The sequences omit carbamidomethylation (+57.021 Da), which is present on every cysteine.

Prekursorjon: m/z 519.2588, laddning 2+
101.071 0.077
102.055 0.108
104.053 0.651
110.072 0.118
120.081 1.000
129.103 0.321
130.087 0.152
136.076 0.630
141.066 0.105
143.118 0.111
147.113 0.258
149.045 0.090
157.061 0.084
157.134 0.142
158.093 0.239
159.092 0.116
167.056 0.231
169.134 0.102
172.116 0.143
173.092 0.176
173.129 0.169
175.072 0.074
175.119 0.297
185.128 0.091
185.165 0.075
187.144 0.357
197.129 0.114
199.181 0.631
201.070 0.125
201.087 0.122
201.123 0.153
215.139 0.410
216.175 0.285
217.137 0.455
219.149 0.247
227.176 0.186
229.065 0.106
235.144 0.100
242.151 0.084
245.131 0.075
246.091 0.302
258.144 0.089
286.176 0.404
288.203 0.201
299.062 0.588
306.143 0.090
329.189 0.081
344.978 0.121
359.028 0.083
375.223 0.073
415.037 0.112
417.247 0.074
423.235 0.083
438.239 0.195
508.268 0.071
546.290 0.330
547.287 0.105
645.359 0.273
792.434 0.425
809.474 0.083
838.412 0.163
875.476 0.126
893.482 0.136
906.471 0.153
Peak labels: y(1) +R = 175.119 | y(2) +L = 288.203 | y(3) +E = 417.247 | y(4) +E = 546.290 | y(5) +V = 645.359 | y(6) +F = 792.434 | y(7) +N = 906.471 | b(2) +MN = 246.091 | y(1)-NH3 = 158.093 | b(2)-NH3 = 229.065 | imm E = 102.055 | imm M = 104.053 | imm F = 120.081
Likeliest peptide: MNFVEELR
Assignment confidence: 99%
Modified residues: none | Calculated monoisotopic mass: 1036.5012 Da | Error: +1.8 ppm | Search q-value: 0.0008 | Order not shown by the fragments: none

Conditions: Cleaved with trypsin. The fragments were produced by HCD.